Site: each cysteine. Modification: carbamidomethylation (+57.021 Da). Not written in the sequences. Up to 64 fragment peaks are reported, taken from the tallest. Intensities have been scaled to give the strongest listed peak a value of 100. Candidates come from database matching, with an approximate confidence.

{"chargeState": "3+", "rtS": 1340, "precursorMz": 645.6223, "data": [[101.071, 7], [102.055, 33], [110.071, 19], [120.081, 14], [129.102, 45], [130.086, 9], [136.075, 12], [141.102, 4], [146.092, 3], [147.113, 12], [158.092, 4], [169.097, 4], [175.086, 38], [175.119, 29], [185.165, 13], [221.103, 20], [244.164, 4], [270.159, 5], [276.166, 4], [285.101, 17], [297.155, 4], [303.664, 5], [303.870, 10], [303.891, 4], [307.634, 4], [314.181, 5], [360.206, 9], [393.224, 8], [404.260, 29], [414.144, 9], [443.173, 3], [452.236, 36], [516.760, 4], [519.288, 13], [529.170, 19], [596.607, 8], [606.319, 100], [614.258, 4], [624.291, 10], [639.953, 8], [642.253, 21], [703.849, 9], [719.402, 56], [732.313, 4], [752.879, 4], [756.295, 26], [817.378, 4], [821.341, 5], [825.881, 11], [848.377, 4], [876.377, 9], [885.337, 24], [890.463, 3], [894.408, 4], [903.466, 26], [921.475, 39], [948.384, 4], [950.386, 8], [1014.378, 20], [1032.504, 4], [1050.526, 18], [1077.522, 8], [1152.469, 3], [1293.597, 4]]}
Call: M(ox)HEDINEEW(ox)ISDKTR
Assignment confidence: 0.90
Modifications: oxidation on M1 and oxidation on W9 | Formula: C80H123N23O31S | Monoisotopic mass: 1933.8476 Da | Mass error: -1.3 ppm | Matched intensity: 71% | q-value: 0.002 | Organism: Homo sapiens | Order not shown by the fragments: none
Ion assignments: 102.055 imm. E, 110.071 imm. H, 158.092 y1-NH3, 175.119 y1, 221.103 b2-CH4SO, 276.166 y2, 285.101 b2, 303.664 y5^2, 360.206 y6^2, 404.260 y3, 414.144 b3, 443.173 b7^2, 452.236 y7-H2O^2, 516.760 y8-H2O^2, 519.288 y4, 529.170 b4, 596.607 y14^3, 606.319 y5, 614.258 a5, 624.291 precursor-CH4SO^3, 642.253 b5, 703.849 y11^2, 719.402 y6, 756.295 b6, 821.341 b13-H2O^2, 825.881 y13^2, 885.337 b7, 894.408 y14^2, 903.466 y7-H2O, 921.475 y7, 950.386 b8-CH4SO, 1014.378 b8, 1032.504 y8-H2O, 1050.526 y8, 1293.597 y10

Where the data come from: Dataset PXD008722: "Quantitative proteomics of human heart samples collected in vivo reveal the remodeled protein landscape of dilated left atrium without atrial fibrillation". Organism: Homo sapiens. Deep label-free proteomics of cardiac biopsies taken during mitral valve surgery from patients with mitral valve regurgitation and dilated left atrium but no atrial fibrillation, comparing right atrium, left atrium and left ventricle. These runs cover only right atrial biopsies from three individuals, each pre-fractionated into 12 high-pH fractions. Recorded for this sample: material: right atrium biopsy; clinical group: mitral valve regurgitation; fraction: 2. The protease used was trypsin. Instrument used: Q Exactive. Fragmentation used: HCD.